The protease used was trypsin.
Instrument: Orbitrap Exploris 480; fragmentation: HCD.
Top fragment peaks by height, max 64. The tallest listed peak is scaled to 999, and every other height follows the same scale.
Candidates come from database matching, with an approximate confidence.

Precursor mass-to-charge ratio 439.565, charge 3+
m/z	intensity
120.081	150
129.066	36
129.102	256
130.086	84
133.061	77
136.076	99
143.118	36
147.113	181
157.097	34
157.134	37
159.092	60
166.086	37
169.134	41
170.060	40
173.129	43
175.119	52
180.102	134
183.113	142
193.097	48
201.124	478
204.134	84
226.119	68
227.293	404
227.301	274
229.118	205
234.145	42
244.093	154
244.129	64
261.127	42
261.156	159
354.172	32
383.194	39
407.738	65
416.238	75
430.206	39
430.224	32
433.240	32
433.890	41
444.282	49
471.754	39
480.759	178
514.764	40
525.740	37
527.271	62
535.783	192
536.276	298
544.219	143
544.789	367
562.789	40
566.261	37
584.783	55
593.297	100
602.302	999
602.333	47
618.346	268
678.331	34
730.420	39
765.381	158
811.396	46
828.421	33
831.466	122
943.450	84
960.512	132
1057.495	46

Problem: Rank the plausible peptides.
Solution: {"LDQETLRAENK": 0.99}

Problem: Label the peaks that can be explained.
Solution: {"y1-H2O": 129.102, "y1-NH3": 130.086, "y1": 147.113, "a2": 201.124, "b2": 229.118, "int(DQ)": 244.093, "y2-NH3": 244.129, "y2": 261.156, "y7^2+": 416.238, "p-NH3^3+": 433.890, "y8-H2O^2+": 471.754, "y8^2+": 480.759, "y9-H2O^2+": 535.783, "y9-NH3^2+": 536.276, "y9^2+": 544.789, "y10-H2O^2+": 593.297, "y10^2+": 602.302, "y6": 730.420, "y7": 831.466, "y8": 960.512}

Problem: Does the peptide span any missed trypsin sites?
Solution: 1, located after R7.

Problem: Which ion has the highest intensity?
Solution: The identity of the m/z 602.302 peak is y10^2+: the last 10 residues (DQETLRAENK), charge 2+.

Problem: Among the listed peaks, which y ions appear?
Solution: y1, y2, y6, y7, y8, y9 and y10.

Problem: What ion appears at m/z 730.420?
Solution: m/z 730.420 is due to y6, that is, the last 6 residues (LRAENK), charge 1+.